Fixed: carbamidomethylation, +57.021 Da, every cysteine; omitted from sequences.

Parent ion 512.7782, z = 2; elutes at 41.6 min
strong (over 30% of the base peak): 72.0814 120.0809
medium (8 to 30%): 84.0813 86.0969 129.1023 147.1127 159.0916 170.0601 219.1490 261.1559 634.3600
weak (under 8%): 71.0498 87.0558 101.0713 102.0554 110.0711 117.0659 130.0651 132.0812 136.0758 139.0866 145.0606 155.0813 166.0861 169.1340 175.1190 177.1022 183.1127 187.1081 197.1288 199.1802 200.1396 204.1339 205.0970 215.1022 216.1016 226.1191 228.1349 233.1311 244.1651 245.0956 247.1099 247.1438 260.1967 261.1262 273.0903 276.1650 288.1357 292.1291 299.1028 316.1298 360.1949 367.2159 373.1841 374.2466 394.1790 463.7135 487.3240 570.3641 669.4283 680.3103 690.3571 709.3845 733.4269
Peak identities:
147.11,y(1)
261.16,y(2)
487.32,y(4)
244.17,y(4)(2+)
634.36,y(5)
733.43,y(6)
367.22,y(6)(2+)
145.06,b(2)
292.13,b(3)
129.10,y(1)-H2O
570.36,y(5)-CH4SO
669.43,y(6)-CH4SO
373.18,b(4)-H2O
117.07,a(2)
177.10,internal-GF-CO
200.14,internal-LN-CO
205.10,internal-GF
219.15,internal-FV-CO
228.13,internal-LN
233.13,internal-M[+15.9949]L-CO
247.11,internal-VM[+15.9949]
247.14,internal-FV
261.13,internal-M[+15.9949]L
360.19,internal-VM[+15.9949]L
394.18,internal-FVM[+15.9949]
72.08,V immonium
84.08,K-NH3 immonium
86.10,L/I immonium
87.06,N immonium
120.08,F immonium
Leading candidate: SGFVM[+15.9949]LLNK
Assignment confidence: very strong
Modifications: oxidation on M5 | Calculated monoisotopic mass: 1023.5423 Da | Explained intensity: 73% | Backbone bonds with an ion: 6 of 8 | Precursor neutral mass: 1023.542 Da

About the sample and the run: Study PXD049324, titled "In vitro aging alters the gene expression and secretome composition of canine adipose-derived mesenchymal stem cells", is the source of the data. Organism(s): Canis lupus familiaris. The sample: strain: adipose-derived mesenchymal stem cells; material: secretome (conditioned culture medium); health: healthy donor; medium: serum-free DMEM low glucose, 48 h; extract: TCA/deoxycholate protein precipitation, trypsin digest. Proteolytic enzyme: trypsin. Tandem mass spectra were obtained on Q Exactive Plus.